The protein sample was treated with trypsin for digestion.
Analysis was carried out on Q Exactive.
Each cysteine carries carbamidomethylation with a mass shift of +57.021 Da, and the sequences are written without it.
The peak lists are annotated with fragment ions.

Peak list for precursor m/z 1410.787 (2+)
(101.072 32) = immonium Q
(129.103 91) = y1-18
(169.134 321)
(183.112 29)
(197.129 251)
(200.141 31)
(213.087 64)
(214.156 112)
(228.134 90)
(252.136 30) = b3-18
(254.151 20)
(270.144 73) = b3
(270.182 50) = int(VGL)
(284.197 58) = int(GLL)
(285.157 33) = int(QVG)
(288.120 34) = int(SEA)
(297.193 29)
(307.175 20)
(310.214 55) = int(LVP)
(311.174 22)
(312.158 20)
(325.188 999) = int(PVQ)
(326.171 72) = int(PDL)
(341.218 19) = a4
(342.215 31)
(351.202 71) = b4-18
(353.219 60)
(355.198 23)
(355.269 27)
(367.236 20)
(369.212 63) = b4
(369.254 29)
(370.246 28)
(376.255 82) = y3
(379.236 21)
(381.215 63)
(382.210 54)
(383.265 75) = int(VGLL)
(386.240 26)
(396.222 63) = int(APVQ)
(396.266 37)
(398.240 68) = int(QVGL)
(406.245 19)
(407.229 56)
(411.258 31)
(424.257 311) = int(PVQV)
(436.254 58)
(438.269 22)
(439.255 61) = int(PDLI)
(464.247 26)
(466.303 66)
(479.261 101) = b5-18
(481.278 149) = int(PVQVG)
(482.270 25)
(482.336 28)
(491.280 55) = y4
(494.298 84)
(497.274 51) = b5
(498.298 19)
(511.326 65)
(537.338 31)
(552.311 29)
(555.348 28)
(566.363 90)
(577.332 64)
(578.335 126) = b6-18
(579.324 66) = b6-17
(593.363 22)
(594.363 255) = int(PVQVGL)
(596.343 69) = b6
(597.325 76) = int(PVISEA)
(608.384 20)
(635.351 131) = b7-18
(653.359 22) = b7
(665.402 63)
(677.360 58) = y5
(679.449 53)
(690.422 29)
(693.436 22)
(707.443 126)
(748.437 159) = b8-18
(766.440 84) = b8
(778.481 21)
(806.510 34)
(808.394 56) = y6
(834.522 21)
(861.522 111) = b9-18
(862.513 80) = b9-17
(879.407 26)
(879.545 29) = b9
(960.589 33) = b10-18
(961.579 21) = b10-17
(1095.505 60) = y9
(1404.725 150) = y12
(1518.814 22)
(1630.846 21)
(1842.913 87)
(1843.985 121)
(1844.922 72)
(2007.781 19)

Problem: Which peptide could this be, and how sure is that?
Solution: TAPVQVGLLVPDLIPVISEAMWDTKK
Match probability: 0.99
Competing matches: none

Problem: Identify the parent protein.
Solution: Elongation factor 3 (NCU07922, Q7S9Z6), residues 165 to 190.

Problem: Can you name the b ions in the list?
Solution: b3, b4, b5, b6, b7, b8 and b9.

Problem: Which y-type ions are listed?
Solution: y3, y4, y5, y6, y9 and y12.

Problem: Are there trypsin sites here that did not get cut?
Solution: Yes, 1: after K25.